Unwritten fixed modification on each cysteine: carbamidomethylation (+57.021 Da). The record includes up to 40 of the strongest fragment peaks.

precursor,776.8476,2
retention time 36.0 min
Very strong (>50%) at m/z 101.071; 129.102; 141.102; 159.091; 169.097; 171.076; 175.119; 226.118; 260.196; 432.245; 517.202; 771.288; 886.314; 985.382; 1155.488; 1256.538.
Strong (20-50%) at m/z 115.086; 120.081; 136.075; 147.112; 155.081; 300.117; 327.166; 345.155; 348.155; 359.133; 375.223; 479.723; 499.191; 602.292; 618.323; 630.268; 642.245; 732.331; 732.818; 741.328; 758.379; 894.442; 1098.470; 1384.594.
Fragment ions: y7+ (985.382) | y10+ (1256.538) | PQ internal (226.118) | immonium Q (101.071) | y9+ (1155.488) | y6+ (886.314) | a2+ (141.102) | y5+ (771.288) | y1+ (175.119) | b2+ (169.097) | immonium F (120.081) | y12++ (741.328) | y8+ (1098.470) | PQT internal (327.166) | y4+ (642.245) | y12-NH3++ (732.818) | y11+ (1384.594)
Call: APQTGIVDECCFR (high)
Mods: only the fixed ones | Molecular formula: C64H101N19O22S2 | Theoretical neutral mass: 1551.6810 Da | Error: -0.2 ppm | Matched intensity: 53% | Backbone bonds with an ion: 10 of 12 | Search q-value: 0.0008 | Taxon: Homo sapiens | Observed mass: 1551.681 Da | Order not fixed by the main ion series: C10-F12

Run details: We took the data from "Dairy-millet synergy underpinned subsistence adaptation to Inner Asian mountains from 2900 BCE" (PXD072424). Species sampled: Homo sapiens. Recorded for this sample: material: dental calculus; extract: EDTA demineralization, FASP tryptic digest. For digestion, trypsin was used. Measurements were performed with Q Exactive HF as the instrument.